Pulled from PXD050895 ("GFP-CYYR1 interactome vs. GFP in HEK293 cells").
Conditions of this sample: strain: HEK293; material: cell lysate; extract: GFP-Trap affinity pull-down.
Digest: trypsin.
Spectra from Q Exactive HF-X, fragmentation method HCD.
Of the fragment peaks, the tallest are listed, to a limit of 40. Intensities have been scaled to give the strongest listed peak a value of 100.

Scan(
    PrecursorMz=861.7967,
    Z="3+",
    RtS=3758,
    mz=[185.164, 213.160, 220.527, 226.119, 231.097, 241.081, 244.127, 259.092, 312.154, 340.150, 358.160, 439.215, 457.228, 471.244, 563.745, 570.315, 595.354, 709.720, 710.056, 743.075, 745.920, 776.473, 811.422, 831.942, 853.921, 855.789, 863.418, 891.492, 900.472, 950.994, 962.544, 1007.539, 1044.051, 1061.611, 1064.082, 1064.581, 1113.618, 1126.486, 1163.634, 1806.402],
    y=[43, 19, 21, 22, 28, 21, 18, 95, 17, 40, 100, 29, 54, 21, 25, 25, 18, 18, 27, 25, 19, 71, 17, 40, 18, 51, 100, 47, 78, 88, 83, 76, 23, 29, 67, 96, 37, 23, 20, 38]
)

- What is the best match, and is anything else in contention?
  EEVVLLTHGDSVDKVADGFKVVAR, confident, 99%

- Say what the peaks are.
  185.164 (int(VL-CO)); 213.160 (int(VL)); 231.097 (a(2)); 241.081 (b(2)-H2O); 244.127 (int(DK)); 259.092 (b(2)); 340.150 (b(3)-H2O); 358.160 (b(3)); 439.215 (b(4)-H2O); 457.228 (b(4)); 570.315 (b(5)); 595.354 (y(11)++); 745.920 (y(14)++); 776.473 (y(7)); 811.422 (b(15)++); 831.942 (y(16)++); 855.789 (p-H2O+++); 891.492 (y(8)); 900.472 (y(17)++); 950.994 (y(18)++); 962.544 (y(9)); 1007.539 (y(19)++); 1061.611 (y(10)); 1064.082 (y(20)++); 1064.581 (y(20)++ iso1); 1113.618 (y(21)++)

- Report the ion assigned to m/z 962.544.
  m/z 962.544 is assigned as y(9), that is, the last 9 residues (ADGFKVVAR), charge 1+.

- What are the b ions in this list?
  b2, b3, b4, b5 and b15.